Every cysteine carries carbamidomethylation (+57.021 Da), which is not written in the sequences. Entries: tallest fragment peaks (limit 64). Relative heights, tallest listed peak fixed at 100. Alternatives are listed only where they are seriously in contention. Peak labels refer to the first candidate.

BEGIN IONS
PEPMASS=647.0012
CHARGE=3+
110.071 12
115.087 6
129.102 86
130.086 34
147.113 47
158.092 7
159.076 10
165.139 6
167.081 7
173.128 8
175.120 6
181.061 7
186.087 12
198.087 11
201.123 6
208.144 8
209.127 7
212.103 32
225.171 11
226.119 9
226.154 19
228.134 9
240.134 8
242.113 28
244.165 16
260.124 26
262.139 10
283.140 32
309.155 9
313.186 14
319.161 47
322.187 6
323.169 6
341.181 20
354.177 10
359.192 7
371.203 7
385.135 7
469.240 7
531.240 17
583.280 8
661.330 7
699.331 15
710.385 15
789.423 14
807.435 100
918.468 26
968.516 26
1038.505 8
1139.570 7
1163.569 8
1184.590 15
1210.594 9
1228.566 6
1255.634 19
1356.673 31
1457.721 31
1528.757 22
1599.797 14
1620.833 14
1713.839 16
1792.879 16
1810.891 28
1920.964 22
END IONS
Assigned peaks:
m/z 147.113: y1 +K
m/z 262.139: y2 +D
m/z 319.161: y3 +G
m/z 531.240: y5 +PD
m/z 699.331: y7 +PA
m/z 968.516: y9 +LR
m/z 1184.590: y11 +SE
m/z 1255.634: y12 +A
m/z 1356.673: y13 +T
m/z 1457.721: y14 +T
m/z 1528.757: y15 +A
m/z 1599.797: y16 +A
m/z 1713.839: y17 +N
m/z 1810.891: y18 +P
m/z 226.154: b2 +KP
m/z 1620.833: b16
m/z 1792.879: b18 +GD
m/z 129.102: y1-H2O
m/z 130.086: y1-NH3
m/z 208.144: b2-H2O
m/z 209.127: b2-NH3
m/z 322.187: b3-H2O
m/z 323.169: b3-NH3
m/z 158.092: int(NA-CO)
m/z 159.076: int(AS)
m/z 186.087: int(NA)
m/z 212.103: int(PN)
m/z 242.113: int(TAS-H2O)
m/z 260.124: int(TAS)
m/z 283.140: int(PNA)
m/z 354.177: int(PNAA)
m/z 385.135: int(PDGD)
Match: KPNAATTASELRPAPDGDK (confidence 99%)
Mods: none
Chemical formula: C81H135N25O30
Monoisotopic mass: 1937.9807 Da
Explained intensity: 63%
Backbone bonds with an ion: 14 of 18
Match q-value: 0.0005
Stretches of unproven order: S9-E10, L11-R12, P13-A14, P15-D16

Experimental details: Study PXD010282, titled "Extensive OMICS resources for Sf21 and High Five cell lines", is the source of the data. Organisms in this study: Spodoptera frugiperda and Trichoplusia ni. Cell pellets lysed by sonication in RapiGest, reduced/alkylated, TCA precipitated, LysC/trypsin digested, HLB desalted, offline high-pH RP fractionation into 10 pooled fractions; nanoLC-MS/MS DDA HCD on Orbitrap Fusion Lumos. Conditions of this sample: strain: Sf21; material: cells; extract: tryptic peptides, high pH reversed-phase prefractionated; method: MaxQuant Andromeda peak list, HCD FTMS. The digestion used trypsin. Where isotope peaks gave a fragment's charge, it was converted to its singly charged m/z.